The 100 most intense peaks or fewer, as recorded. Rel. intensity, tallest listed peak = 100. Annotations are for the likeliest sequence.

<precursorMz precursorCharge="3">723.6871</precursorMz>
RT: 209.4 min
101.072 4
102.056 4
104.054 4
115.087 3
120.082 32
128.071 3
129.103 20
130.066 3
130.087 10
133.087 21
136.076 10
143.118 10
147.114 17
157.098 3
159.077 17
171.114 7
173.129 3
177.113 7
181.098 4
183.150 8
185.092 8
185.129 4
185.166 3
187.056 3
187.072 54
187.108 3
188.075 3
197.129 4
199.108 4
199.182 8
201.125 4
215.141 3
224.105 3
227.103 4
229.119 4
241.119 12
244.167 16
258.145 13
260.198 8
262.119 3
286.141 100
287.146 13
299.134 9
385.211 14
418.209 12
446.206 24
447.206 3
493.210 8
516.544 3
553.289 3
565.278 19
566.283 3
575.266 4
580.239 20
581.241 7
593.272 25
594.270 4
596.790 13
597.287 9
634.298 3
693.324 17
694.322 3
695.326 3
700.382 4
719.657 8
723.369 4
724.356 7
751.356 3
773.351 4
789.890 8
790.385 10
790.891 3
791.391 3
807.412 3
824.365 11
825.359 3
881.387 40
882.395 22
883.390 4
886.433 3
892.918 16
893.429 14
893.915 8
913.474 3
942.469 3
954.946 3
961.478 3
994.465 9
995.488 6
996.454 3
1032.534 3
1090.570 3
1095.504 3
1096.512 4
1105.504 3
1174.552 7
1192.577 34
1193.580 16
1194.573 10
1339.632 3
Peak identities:
| m/z | ion |
|---|---|
| 147.114 | y(1)+ |
| 493.210 | y(4)+ |
| 580.239 | y(5)+ |
| 693.324 | y(6)+ |
| 824.365 | y(7)+ |
| 881.387 | y(8)+ |
| 994.465 | y(9)+ |
| 1095.504 | y(10)+ |
| 1192.577 | y(11)+ |
| 596.790 | y(11)++ |
| 1339.632 | y(12)+ |
| 892.918 | y(17)++ |
| 942.469 | y(18)++ |
| 187.072 | b(2)+ |
| 286.141 | b(3)+ |
| 385.211 | b(4)+ |
| 129.103 | y(1)-H2O+ |
| 130.087 | y(1)-NH3+ |
| 130.066 | y(2)-NH3++ |
| 1174.552 | y(11)-H2O+ |
| 159.077 | a(2)+ |
| 258.145 | a(3)+ |
| 143.118 | internal-AV-CO |
| 157.098 | internal-PS-CO |
| 171.114 | internal-AV |
| 173.129 | internal-LS-CO |
| 181.098 | internal-PT-H2O |
| 185.092 | internal-PS |
| 197.129 | internal-VP |
| 199.108 | internal-PT |
| 201.125 | internal-LS |
| 215.141 | internal-TI |
| 262.119 | internal-GGF |
| 299.134 | internal-PSGG |
| 446.206 | internal-PSGGF |
| 593.272 | internal-PSGGFF |
| 102.056 | Imm-E |
| 104.054 | Imm-M |
| 120.082 | Imm-F |
| 188.075 | b(2)+ iso1 |
| 287.146 | b(3)+ iso1 |
| 447.206 | internal-PSGGF iso1 |
| 581.241 | y(5)+ iso1 |
| 594.270 | internal-PSGGFF iso1 |
| 597.287 | y(11)++ iso1 |
| 694.322 | y(6)+ iso1 |
| 882.395 | y(8)+ iso1 |
| 883.390 | y(8)+ iso2 |
| 1096.512 | y(10)+ iso1 |
| 1193.580 | y(11)+ iso1 |
Assignment: DAVVPSGGFFPTIGMLSC[+57.0215]GEK [almost certain]
Modified residues: carbamidomethylation on C18; Molecular formula: C96H149N23O30S2; Monoisotopic mass: 2168.0282 Da; Precursor error: +5.2 ppm; Backbone bonds with an ion: 13 of 20; Source protein: SPRY domain-containing protein 3 (SPRYD3, Q8NCJ5); Protein positions: 412-432; Protein's organism: Homo sapiens; Neutral mass: 2168.039 Da; Order not fixed by the main ion series: D1-A2, P5-F9, C18-E20

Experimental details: Organism: Homo sapiens. The proteins had been digested by trypsin. Precursors were fragmented using HCD.